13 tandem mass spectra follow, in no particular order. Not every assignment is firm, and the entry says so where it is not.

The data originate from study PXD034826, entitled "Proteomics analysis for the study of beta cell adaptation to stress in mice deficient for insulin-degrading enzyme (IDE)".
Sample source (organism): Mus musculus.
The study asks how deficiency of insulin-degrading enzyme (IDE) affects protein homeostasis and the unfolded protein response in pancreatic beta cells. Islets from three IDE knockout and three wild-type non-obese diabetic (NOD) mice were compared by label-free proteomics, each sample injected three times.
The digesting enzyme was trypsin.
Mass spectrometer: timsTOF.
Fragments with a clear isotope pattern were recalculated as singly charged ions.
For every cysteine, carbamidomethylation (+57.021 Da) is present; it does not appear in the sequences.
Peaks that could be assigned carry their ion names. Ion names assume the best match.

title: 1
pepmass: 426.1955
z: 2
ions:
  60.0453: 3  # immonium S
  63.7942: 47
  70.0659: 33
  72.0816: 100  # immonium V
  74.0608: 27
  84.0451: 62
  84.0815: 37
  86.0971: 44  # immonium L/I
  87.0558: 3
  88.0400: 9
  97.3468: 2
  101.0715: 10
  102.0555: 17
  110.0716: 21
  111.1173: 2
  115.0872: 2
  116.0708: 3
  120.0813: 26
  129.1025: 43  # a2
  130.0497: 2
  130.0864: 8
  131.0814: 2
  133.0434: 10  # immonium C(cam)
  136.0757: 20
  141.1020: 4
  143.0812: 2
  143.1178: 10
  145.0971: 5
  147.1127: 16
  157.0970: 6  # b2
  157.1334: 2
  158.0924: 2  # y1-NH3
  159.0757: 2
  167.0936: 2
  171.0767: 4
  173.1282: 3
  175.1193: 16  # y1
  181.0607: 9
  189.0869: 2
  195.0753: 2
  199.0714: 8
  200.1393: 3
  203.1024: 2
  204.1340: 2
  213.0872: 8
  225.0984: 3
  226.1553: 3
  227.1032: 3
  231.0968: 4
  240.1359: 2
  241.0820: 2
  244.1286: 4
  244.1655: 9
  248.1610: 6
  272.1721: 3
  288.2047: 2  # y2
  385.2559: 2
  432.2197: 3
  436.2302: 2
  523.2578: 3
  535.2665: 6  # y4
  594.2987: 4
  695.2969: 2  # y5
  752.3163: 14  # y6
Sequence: VGCSCIR (0.99)
Error: -2.9 ppm | Protein match: Brefeldin A-inhibited guanine nucleotide-exchange protein 3 (Arfgef3, Q3UGY8) | Measured neutral mass: 850.376 Da | Residues the ladder does not order: S4-C5

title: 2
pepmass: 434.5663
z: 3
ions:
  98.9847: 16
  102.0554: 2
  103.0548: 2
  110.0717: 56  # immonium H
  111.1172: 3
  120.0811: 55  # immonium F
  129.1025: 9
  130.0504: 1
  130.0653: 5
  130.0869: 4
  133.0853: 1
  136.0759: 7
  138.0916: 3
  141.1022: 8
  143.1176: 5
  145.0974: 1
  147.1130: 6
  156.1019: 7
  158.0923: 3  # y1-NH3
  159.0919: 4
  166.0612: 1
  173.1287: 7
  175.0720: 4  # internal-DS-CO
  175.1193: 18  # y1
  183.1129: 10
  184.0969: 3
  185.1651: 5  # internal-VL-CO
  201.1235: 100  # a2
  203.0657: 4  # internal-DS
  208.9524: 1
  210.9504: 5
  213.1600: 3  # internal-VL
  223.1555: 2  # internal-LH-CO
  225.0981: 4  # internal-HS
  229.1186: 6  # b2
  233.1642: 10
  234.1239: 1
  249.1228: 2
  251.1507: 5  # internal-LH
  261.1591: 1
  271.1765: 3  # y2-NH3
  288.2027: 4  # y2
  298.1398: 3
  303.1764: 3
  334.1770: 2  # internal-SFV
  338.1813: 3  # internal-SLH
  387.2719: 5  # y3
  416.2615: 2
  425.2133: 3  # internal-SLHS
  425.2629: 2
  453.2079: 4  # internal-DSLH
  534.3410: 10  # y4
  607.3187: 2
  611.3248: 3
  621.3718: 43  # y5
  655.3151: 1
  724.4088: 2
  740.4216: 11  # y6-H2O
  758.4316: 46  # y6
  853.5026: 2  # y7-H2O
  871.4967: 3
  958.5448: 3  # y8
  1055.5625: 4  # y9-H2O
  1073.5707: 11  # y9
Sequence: DLDSLHSFVLR (0.99)
Error: -0.4 ppm | Protein match: Thioredoxin domain-containing protein 5 (Txndc5, Q91W90) | Measured neutral mass: 1300.677 Da | Residues the ladder does not order: D1-L2, S4-L5

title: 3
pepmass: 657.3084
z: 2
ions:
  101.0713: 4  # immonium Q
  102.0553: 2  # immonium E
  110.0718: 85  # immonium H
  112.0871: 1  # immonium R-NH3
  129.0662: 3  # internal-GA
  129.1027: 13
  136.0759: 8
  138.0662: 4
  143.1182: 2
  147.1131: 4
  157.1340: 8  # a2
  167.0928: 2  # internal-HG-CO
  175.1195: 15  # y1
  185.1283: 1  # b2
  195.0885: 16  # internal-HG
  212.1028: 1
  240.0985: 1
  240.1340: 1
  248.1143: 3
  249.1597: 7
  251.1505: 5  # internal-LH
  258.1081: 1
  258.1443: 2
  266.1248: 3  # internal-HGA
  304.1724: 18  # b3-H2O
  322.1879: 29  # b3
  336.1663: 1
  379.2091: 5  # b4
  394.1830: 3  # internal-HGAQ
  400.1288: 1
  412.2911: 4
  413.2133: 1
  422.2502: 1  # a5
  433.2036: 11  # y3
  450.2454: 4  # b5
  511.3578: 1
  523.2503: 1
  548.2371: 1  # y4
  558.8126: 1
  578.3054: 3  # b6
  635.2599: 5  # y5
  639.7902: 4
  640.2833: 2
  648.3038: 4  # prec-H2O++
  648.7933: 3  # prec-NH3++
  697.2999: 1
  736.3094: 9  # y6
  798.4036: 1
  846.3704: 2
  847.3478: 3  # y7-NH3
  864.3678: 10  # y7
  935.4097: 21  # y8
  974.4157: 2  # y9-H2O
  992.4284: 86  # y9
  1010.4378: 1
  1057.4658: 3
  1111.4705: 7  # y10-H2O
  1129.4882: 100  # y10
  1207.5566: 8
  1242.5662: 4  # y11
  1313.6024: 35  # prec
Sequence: ALHGAQTSDEER (0.99)
Error: +1.1 ppm | Protein match: SRA stem-loop-interacting RNA-binding protein, mitochondrial (Slirp, Q9D8T7) | Measured neutral mass: 1312.602 Da | Residues the ladder does not order: none

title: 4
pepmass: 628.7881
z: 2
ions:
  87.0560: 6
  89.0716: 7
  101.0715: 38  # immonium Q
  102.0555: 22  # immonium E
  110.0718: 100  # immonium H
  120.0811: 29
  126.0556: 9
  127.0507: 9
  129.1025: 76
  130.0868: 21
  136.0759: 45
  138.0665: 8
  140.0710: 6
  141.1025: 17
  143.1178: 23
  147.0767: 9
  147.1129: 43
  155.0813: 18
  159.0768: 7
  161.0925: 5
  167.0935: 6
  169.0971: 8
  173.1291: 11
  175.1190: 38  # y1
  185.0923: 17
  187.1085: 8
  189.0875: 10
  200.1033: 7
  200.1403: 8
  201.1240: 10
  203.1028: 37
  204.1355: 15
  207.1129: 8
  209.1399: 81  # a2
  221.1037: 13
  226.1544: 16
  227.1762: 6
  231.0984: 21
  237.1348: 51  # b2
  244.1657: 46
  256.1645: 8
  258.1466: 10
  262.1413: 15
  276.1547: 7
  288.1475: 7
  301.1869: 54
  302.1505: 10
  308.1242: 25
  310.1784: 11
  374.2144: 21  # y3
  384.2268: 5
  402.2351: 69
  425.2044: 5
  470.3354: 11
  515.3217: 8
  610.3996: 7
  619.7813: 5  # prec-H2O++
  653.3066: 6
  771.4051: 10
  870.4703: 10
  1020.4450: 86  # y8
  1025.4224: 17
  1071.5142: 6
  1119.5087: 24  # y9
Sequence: HVCEELDAQR (0.90)
Error: +0.1 ppm | Protein match: Golgin subfamily A member 4 (Golga4, Q91VW5) | Measured neutral mass: 1255.562 Da | Residues the ladder does not order: C3-D7, A8-Q9

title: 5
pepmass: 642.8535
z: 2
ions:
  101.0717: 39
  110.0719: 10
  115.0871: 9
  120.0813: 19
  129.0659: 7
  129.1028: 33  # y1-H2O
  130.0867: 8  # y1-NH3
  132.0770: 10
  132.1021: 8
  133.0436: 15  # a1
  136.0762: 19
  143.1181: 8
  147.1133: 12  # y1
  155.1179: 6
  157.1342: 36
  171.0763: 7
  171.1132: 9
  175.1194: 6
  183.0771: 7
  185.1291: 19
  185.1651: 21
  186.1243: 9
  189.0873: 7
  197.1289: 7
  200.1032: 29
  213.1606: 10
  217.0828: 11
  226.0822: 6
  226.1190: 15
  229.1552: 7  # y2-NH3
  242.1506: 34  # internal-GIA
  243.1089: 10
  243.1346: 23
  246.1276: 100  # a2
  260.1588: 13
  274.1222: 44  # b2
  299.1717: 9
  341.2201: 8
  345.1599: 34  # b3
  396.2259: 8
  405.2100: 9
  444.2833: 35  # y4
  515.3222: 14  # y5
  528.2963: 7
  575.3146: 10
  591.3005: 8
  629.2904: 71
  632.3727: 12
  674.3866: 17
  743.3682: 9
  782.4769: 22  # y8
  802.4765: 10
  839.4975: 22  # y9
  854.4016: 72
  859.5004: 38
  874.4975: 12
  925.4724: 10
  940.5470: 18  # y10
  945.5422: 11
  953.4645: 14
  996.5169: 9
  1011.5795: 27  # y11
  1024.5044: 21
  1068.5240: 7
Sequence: CLATGPGIAPTVK (0.99)
Error: +1.3 ppm | Protein match: Filamin-B (Flnb, Q80X90) | Measured neutral mass: 1283.692 Da | Residues the ladder does not order: C1-L2, P6-I8, P10-V12

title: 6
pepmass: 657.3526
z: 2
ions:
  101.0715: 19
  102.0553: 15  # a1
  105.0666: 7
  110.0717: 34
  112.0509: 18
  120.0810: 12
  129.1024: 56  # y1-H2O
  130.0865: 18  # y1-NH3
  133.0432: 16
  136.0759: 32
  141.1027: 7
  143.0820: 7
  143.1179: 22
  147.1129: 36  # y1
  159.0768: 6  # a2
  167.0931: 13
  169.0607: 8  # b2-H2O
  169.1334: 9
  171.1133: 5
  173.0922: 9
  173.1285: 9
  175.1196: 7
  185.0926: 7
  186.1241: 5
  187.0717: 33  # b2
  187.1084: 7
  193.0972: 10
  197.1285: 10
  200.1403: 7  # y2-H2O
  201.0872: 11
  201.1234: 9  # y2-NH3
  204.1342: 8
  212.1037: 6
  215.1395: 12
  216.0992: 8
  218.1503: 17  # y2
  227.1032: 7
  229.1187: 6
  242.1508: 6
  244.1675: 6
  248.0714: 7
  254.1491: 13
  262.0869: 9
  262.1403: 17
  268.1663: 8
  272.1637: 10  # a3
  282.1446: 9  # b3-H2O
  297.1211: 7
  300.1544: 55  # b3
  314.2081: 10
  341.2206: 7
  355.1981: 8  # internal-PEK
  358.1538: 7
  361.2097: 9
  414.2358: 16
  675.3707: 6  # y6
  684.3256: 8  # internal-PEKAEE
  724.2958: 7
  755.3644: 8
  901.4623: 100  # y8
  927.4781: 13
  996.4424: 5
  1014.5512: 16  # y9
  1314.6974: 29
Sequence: EGILPEKAEEAK (0.99)
Error: +2.4 ppm | Protein match: Alpha-endosulfine (Ensa, P60840) | Measured neutral mass: 1312.691 Da | Residues the ladder does not order: E1-G2, P5-E6, K7-E10

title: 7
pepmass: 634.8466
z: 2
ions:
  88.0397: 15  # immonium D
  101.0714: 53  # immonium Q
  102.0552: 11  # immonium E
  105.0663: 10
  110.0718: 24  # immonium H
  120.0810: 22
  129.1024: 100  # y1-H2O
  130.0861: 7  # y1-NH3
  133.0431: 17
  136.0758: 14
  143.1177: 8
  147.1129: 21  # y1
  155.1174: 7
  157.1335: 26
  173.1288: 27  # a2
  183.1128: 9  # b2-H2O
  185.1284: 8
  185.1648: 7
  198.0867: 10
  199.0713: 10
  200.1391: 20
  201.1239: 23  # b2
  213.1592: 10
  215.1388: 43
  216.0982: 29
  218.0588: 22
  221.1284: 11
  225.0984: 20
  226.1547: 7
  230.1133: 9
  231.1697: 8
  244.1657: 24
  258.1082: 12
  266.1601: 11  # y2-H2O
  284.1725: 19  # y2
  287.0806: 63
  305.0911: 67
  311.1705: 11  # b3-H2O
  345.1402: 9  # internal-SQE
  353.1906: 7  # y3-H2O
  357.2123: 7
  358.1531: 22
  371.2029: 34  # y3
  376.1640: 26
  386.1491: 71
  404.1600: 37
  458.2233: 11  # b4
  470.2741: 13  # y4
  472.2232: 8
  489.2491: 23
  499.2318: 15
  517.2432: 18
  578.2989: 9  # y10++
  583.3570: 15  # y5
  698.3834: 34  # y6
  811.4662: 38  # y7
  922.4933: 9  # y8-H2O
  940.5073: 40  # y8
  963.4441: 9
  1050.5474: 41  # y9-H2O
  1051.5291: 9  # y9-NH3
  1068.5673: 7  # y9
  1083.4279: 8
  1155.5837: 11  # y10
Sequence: LSQELDLVSHK (0.99)
Error: +1.1 ppm | Protein match: Nucleobindin-2 (Nucb2, P81117) | Measured neutral mass: 1267.679 Da | Residues the ladder does not order: none

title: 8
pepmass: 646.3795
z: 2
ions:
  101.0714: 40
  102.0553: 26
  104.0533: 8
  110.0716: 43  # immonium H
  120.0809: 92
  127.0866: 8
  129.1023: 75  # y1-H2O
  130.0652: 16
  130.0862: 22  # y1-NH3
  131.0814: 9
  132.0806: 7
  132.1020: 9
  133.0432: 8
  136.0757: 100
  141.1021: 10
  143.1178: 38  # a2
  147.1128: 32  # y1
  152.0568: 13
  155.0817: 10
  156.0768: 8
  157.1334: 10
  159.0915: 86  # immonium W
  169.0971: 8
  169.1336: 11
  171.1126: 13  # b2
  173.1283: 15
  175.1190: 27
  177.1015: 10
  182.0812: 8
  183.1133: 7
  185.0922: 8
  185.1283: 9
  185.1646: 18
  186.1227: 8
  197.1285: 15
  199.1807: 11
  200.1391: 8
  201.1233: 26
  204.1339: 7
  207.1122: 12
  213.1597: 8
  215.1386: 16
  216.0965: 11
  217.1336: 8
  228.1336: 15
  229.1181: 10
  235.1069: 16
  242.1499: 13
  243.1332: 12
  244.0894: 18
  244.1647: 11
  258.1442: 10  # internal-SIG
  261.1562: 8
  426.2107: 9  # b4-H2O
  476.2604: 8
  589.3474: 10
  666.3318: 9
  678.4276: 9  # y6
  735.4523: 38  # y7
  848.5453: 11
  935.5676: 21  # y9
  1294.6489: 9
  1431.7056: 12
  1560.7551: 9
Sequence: LGWSIGPAHLIK (0.99)
Error: -0.3 ppm | Protein match: Kynurenine--oxoglutarate transaminase 3 (Kyat3, Q71RI9) | Measured neutral mass: 1290.744 Da | Residues the ladder does not order: L1-G2, S4-I5, P7-I11

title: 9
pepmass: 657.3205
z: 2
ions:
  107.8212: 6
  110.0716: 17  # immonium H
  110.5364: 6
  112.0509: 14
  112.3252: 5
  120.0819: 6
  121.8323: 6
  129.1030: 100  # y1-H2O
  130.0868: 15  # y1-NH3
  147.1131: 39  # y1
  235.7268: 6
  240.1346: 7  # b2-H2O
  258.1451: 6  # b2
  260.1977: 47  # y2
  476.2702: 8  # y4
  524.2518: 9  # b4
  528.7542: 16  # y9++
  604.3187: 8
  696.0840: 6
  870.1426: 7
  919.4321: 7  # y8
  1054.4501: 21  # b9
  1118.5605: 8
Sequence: KEHEQADSEIK (0.99)
Error: +0.4 ppm | Protein match: Thyroid hormone receptor interactor 11 (Trip11, B2RY51) | Measured neutral mass: 1312.626 Da | Residues the ladder does not order: K1-E2, Q5-D7, S8-E9

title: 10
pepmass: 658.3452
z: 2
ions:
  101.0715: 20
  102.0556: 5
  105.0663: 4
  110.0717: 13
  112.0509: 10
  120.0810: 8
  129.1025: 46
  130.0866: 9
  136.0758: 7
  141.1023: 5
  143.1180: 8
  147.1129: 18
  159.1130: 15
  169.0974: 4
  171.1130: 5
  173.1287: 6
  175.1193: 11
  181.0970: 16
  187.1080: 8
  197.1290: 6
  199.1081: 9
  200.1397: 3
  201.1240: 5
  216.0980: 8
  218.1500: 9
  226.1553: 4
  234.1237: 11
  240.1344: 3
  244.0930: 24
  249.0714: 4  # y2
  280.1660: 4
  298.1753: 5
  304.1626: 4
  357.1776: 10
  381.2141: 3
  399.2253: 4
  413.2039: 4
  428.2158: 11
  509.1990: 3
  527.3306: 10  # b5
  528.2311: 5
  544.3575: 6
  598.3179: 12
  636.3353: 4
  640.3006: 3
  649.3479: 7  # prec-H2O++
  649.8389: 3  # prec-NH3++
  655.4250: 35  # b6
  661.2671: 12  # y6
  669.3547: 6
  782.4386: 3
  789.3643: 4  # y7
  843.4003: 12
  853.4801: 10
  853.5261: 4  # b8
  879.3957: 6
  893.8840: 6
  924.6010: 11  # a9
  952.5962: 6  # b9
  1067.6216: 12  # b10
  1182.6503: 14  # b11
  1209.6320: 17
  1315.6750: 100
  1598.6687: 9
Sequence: RGVTIKPTVDDD (0.99)
Error: -1.6 ppm | Protein match: Eukaryotic translation initiation factor 2 subunit 3, X-linked (Eif2s3x, Q9Z0N1) | Measured neutral mass: 1314.676 Da | Residues the ladder does not order: R1-I5, P7-T8

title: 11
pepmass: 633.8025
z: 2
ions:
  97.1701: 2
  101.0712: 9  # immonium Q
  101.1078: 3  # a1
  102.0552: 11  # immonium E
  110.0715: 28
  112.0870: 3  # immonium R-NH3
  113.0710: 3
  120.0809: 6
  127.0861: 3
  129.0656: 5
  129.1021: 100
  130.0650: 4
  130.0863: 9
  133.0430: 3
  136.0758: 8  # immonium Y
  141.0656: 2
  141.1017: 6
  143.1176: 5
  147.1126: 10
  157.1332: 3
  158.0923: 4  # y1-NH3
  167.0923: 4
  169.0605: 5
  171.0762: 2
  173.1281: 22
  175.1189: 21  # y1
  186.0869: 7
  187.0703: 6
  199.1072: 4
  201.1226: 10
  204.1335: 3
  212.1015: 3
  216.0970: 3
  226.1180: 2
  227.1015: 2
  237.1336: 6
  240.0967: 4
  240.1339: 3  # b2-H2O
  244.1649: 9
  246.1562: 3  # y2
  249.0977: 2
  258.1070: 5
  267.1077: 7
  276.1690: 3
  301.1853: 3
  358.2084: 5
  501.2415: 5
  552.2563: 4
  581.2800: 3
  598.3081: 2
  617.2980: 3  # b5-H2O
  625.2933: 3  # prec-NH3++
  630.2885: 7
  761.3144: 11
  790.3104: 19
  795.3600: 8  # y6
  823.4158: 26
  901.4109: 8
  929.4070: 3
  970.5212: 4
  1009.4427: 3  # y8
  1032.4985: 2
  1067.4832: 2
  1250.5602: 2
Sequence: KEDVYQEEAR (0.90)
Error: +1.3 ppm | Protein match: Zinc finger CCCH domain-containing protein 13 (Zc3h13, E9Q784) | Measured neutral mass: 1265.590 Da | Residues the ladder does not order: K1-E2, D3-V4, Y5-E8

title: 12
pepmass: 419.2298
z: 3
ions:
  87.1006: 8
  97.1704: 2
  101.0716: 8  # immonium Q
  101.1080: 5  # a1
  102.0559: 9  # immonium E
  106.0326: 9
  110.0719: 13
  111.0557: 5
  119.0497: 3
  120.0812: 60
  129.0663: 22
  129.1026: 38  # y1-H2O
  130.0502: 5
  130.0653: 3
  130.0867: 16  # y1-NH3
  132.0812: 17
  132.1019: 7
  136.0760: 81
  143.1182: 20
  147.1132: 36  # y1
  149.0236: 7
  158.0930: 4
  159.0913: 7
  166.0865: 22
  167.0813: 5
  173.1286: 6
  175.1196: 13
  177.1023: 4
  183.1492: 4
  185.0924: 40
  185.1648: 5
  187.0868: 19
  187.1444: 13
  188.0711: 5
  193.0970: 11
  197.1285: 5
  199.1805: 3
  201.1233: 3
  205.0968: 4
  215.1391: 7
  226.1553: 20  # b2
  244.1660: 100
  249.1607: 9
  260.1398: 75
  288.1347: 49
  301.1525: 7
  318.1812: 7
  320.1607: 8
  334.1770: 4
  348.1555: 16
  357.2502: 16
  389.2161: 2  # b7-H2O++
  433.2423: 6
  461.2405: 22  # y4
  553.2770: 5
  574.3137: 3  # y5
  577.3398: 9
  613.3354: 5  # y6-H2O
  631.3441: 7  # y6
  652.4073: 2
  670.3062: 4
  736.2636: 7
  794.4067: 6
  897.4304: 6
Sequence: KPQDRGLGQEK (0.90)
Error: -0.4 ppm | Protein match: Protein Tex24 (Tex24, Q5DP50) | Measured neutral mass: 1254.668 Da | Residues the ladder does not order: K1-P2, Q3-R5, G8-E10

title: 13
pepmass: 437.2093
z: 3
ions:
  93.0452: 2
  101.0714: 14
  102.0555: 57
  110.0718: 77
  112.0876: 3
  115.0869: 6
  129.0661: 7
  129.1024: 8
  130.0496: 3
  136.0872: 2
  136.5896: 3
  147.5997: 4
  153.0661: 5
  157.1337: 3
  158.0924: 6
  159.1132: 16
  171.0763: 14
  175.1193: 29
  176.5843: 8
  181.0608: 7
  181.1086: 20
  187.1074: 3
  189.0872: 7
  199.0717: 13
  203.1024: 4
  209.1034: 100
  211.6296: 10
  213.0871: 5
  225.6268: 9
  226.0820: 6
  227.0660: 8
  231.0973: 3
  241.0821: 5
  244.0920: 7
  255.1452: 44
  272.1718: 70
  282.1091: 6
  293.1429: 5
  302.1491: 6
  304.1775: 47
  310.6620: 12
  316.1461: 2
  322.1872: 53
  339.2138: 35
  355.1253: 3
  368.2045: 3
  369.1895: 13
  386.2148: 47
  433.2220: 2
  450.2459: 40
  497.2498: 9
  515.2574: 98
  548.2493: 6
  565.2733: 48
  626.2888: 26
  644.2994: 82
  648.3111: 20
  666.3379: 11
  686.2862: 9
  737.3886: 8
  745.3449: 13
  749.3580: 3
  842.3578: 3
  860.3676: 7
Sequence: unknown
Measured neutral mass: 1308.606 Da